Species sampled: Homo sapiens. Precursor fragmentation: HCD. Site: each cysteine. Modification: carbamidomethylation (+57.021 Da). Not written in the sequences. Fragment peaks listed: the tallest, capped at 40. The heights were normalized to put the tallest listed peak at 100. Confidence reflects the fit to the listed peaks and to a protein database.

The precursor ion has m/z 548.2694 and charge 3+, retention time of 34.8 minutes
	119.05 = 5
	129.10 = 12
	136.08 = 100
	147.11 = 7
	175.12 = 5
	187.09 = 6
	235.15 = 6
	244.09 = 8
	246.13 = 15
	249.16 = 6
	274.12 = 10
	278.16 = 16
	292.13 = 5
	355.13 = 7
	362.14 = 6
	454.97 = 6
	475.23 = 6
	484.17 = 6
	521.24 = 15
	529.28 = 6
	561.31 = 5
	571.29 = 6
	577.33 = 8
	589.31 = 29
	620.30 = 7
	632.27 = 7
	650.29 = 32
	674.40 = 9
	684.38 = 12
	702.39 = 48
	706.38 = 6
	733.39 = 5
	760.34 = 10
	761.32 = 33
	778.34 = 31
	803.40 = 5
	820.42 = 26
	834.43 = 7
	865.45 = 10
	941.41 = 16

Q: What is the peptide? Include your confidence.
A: {"KVMTELYQENEMK": "firm, 99%"}

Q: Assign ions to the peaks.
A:
m/z 129.10: y1-H2O+
m/z 136.08: imm. Y
m/z 147.11: y1+
m/z 244.09: int EN
m/z 278.16: y2+
m/z 292.13: int YQ
m/z 362.14: int MTE
m/z 475.23: int MTEL
m/z 521.24: y4+
m/z 561.31: a5+
m/z 571.29: b5-H2O+
m/z 589.31: b5+
m/z 632.27: y5-H2O+
m/z 650.29: y5+
m/z 674.40: a6+
m/z 684.38: b6-H2O+
m/z 702.39: b6+
m/z 760.34: y6-H2O+
m/z 761.32: y6-NH3+
m/z 778.34: y6+
m/z 865.45: b7+
m/z 941.41: y7+